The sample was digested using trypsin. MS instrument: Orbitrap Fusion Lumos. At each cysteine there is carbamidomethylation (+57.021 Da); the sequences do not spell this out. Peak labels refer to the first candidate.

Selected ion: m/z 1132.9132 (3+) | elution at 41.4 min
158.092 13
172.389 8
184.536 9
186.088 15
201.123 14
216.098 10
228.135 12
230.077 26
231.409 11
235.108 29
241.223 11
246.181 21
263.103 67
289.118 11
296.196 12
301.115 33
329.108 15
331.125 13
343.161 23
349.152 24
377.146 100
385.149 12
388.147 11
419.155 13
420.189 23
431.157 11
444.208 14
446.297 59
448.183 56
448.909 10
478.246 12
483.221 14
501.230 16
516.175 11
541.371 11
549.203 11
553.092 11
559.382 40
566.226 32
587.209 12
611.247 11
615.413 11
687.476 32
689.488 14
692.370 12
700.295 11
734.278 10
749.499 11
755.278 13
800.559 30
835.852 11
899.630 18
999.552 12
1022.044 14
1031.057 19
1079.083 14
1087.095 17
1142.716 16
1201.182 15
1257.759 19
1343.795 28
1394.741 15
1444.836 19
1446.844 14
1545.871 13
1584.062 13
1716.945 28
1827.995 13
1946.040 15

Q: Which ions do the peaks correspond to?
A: y2 (246.181); y4 (446.297); y5 (559.382); y6 (687.476); y7 (800.559); y8 (899.630); y10 (1142.716); y12 (1343.795); y13 (1444.836); y16 (1716.945); y18 (1946.040); y20++ (1087.095); b2 (263.103); b3 (377.146); b4 (448.183); b5 (611.247); y5-H2O (541.371); y17-NH3 (1827.995); y19-NH3++ (1022.044); b4-NH3 (431.157); a2 (235.108); a3 (349.152); a4 (420.189); internal NA-CO (158.092); internal NA (186.088); internal IS (201.123); internal TN (216.098); internal LN (228.135); internal DN (230.077); internal DNA (301.115); internal TND (331.125); internal NDL (343.161); internal GTND (388.147); internal TNDL (444.208)

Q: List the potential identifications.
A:
1. FDNAYGTNDLILNTQGNTTSNNEVLKISLVK (near certain)

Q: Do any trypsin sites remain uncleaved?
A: 1 in total, after K26.